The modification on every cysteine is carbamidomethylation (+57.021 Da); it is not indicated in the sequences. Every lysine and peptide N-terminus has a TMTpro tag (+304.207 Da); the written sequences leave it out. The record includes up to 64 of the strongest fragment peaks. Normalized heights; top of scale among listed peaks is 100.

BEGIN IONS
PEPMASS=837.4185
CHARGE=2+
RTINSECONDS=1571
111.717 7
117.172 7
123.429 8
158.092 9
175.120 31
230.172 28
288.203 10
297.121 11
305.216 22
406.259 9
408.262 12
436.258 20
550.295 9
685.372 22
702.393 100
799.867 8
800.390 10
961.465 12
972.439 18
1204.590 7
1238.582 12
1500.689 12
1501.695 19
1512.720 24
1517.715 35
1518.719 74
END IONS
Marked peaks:
m/z 175.120: y1 +R
m/z 288.203: y2 +I
m/z 702.393: y6
m/z 961.465: y9 +SGD
m/z 1238.582: y11 +NY
m/z 436.258: b1 +M
m/z 550.295: b2 +N
m/z 800.390: b4 +YS
m/z 972.439: b6 +GD
m/z 158.092: y1-NH3
m/z 408.262: a1
m/z 685.372: a3
m/z 305.216: whole tag
Match: MNYSGDQGQTIR (99%)
PTMs: only the fixed ones | Chemical formula: C63[13C]7H113N19[15N]2O24S | Precursor error: +3.6 ppm | Explained intensity: 53% | From protein: E3 ubiquitin-protein ligase UBR4 (Ubr4, A2AN08) | Position in protein: 1873-1884 | Taxon: Mus musculus | Observed mass: 1672.822 Da | Order not shown by the fragments: G5-D6, Q7-T10

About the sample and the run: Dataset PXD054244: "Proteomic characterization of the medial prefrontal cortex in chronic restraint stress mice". This one is from Mus musculus. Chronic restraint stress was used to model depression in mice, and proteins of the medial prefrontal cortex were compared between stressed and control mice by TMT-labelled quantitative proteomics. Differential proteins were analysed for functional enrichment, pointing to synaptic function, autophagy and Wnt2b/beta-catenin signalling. Recorded for this sample: material: medial prefrontal cortex. The peptides come from proteins digested with trypsin. MS/MS acquired on Orbitrap Fusion Lumos.